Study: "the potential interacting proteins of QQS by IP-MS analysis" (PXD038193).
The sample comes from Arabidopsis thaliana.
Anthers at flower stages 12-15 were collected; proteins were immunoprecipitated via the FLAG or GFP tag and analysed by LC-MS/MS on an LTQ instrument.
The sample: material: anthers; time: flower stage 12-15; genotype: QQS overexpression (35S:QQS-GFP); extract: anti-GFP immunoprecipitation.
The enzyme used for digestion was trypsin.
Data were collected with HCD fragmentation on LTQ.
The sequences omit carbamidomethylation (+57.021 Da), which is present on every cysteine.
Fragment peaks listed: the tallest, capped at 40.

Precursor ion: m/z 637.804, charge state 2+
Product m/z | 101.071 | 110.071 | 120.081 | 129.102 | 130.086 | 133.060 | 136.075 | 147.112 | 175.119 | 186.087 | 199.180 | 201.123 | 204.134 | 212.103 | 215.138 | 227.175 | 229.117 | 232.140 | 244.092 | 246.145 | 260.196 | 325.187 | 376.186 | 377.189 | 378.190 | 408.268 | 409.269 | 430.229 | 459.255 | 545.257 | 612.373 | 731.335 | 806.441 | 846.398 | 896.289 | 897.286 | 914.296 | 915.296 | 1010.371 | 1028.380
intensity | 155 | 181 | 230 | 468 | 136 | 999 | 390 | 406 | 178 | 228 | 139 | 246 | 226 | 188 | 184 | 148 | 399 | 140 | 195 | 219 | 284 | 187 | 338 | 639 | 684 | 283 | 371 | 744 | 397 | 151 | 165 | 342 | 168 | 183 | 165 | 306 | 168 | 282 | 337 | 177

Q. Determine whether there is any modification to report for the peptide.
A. No, none.

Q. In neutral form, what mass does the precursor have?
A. 1273.593 Da, found by subtracting 1.00728 from the m/z and multiplying the difference by 2.

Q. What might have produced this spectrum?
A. ANGSTIWDPEGK [99%]

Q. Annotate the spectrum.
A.
m/z 147.112: y1
m/z 204.134: y2
m/z 430.229: y4
m/z 545.257: y5
m/z 731.335: y6
m/z 186.087: b2
m/z 129.102: y1-H2O
m/z 130.086: y1-NH3

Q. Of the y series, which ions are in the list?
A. y1, y2, y4, y5 and y6.

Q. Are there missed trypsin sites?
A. Zero.